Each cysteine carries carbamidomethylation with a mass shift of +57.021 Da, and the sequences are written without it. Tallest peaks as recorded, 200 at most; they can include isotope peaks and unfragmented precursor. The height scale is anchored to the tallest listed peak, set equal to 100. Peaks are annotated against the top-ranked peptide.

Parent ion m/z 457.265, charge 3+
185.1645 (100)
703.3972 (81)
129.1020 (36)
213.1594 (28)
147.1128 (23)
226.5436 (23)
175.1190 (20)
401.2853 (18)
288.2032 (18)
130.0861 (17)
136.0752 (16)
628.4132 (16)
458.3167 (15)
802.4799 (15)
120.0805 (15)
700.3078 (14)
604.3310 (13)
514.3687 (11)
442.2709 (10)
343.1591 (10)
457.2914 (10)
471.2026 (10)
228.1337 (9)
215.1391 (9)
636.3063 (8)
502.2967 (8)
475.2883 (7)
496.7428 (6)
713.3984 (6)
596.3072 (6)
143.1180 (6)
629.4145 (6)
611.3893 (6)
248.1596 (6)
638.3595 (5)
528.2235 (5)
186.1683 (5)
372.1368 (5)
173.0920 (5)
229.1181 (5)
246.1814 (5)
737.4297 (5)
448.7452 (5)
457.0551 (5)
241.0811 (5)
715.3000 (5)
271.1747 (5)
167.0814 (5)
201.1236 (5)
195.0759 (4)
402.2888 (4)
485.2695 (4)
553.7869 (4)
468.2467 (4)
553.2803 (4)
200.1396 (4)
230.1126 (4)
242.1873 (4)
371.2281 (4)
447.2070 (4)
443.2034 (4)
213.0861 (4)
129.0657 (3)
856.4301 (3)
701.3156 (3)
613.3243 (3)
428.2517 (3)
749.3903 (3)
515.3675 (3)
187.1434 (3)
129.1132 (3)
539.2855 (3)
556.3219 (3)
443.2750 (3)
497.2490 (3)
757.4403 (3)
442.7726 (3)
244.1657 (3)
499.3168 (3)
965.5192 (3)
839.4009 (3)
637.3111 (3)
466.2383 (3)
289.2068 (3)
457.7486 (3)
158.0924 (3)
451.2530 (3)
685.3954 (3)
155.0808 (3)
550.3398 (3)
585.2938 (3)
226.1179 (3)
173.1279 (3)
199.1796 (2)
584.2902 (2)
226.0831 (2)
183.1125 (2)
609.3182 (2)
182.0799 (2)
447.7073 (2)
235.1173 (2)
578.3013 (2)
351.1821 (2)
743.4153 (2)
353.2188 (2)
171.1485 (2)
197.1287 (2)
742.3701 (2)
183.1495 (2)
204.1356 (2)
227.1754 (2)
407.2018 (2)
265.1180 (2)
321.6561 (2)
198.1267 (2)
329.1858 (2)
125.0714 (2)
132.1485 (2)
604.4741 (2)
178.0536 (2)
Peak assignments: y1 = 175.1190 | y3 = 401.2853 | y2 = 288.2032 | y5 = 628.4132 | y4 = 514.3687 | b5-NH3 = 596.3072 | y5 iso1 = 629.4145 | y5-NH3 = 611.3893 | y2-NH3 = 271.1747 | y3 iso1 = 402.2888 | b4 = 485.2695 | b4-NH3 = 468.2467 | b2 = 242.1873 | b3 = 371.2281 | b5 = 613.3243 | y4 iso1 = 515.3675 | imm. R = 129.1132 | b7-NH3 = 839.4009 | y2 iso1 = 289.2068 | y1-NH3 = 158.0924 | precursor-H2O+++ = 451.2530 | precursor++ = 685.3954 | b3-H2O = 353.2188 | b6 = 742.3701
Proposed sequence: KLENQENLLLR, 0.99
Modifications: none
Monoisotopic mass: 1368.7725 Da
Explained intensity: 17%
Bond coverage: 9 of 10
Protein match: tRNA uridine 5-carboxymethylaminomethyl modification enzyme MnmG (mnmG, H9UET2)
Species: Fervidobacterium pennivorans
Measured neutral mass: 1368.773 Da

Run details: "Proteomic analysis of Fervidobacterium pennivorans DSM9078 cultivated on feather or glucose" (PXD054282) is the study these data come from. Sample species: Fervidobacterium pennivorans DSM 9078. Digested with trypsin. Run on Orbitrap Exploris 480.